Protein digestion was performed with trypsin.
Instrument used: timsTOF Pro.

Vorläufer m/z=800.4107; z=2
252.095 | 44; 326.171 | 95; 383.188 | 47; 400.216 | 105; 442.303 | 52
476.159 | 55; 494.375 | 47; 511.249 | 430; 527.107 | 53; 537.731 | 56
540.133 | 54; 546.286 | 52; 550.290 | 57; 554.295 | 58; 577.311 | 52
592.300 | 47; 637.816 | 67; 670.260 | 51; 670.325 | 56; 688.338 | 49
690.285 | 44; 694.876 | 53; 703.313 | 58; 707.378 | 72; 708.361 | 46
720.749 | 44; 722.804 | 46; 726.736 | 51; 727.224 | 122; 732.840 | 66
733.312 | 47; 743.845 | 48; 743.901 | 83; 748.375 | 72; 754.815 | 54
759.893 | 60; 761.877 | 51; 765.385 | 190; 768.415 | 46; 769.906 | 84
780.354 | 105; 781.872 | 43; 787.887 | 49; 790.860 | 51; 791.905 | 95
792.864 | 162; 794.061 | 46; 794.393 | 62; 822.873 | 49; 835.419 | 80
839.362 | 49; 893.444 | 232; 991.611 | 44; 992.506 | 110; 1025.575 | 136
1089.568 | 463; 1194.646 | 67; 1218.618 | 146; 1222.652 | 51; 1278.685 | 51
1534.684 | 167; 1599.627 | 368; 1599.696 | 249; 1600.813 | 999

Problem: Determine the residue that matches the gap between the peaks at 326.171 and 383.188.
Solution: Taking the difference yields 57.017, in agreement with glycine (G), residue mass 57.021.

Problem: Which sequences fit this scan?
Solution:
1. DPLGQPVQGVSVM[Oxidation]TR: 99%

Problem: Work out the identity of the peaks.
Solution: 1089.57 -> y10, 511.25 -> b5, 893.44 -> y8, 765.39 -> y7, 992.51 -> y9, 326.17 -> b3, 791.91 -> precursor-NH3++, 835.42 -> b8, 707.38 -> b7, 748.38 -> y7-NH3, 637.82 -> y12++, 383.19 -> b4, 708.36 -> y6

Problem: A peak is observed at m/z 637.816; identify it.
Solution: m/z 637.816 is due to y12++, that is, the last 12 residues (GQPVQGVSVMTR), charge 2+.

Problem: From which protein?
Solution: Complement C5-like (LOC109063268, A0A9R0AVY4, Cyprinus carpio), residues 377 to 391; the same sequence is also encoded elsewhere (other genes: 3).

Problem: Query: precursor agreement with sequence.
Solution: The m/z calculates to 800.4116, so the error is -1.1 ppm.

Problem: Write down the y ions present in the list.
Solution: y6, y7, y8, y9, y10 and y12.